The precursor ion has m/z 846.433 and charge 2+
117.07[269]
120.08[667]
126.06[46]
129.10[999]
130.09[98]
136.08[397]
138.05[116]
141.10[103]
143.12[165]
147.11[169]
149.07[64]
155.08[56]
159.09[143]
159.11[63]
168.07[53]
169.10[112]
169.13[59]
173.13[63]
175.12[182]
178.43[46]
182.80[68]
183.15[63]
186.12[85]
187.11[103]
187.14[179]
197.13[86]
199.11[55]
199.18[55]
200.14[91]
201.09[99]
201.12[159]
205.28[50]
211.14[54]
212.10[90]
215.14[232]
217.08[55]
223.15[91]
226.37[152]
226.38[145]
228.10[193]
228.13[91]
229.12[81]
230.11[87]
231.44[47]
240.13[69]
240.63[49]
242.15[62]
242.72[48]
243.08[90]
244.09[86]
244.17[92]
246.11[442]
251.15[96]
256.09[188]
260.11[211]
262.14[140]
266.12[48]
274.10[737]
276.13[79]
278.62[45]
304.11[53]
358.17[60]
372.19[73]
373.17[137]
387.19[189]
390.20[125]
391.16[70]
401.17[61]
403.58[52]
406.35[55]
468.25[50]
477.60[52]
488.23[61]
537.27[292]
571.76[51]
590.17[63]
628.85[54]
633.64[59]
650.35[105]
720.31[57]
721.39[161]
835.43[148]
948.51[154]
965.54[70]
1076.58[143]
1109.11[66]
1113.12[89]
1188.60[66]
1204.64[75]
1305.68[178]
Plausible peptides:
* (+57.02)-SELTQQLNALFQDK - likely, 70%
* none of these - unlikely, 30%
Precursor neutral mass: 1690.851 Da
Annotated peaks: a1 (117.07), immonium F (120.08), y1-H2O (129.10), y1-NH3 (130.09), y1 (147.11), a2 (246.11), b2-H2O (256.09), y2 (262.14), b2 (274.10), internal-TQQ (358.17), y3-H2O (372.19), y3-NH3 (373.17), b3 (387.19), y3 (390.20), internal-FQD (391.16), b4 (488.23), y4 (537.27), y5 (650.35), y6 (721.39), y7 (835.43), y8 (948.51), y9 (1076.58), y10 (1204.64), y11 (1305.68)

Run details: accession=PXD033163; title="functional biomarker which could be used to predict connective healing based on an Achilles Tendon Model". Organism(s): Homo sapiens. Pulverized tendon solubilized in urea/NaCl/ProteaseMAX with bead disruption, reduced, alkylated, trypsin digested overnight, C18 cleanup; C18 EASY-spray nanoLC on Ultimate 3000 with Q Exactive HF, data-dependent HCD; label-free quantification. Conditions of this sample: material: Achilles tendon biopsy; clinical group: acute Achilles tendon rupture; method: C18 nanoLC, Q Exactive HF, data-dependent HCD. Cleaved with trypsin. Fragmented using HCD.